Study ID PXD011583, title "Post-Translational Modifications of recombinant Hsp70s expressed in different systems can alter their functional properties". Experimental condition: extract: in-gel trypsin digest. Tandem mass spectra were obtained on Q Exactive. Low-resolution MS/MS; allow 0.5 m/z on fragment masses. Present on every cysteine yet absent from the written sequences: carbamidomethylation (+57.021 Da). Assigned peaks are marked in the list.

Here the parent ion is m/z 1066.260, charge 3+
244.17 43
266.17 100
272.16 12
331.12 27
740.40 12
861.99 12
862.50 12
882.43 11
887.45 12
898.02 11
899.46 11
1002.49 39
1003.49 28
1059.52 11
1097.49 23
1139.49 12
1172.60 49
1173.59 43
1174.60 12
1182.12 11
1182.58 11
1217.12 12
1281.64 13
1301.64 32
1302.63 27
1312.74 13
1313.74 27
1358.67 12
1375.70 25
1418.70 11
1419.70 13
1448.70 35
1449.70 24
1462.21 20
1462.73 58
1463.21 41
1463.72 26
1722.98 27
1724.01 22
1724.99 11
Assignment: no peptide assigned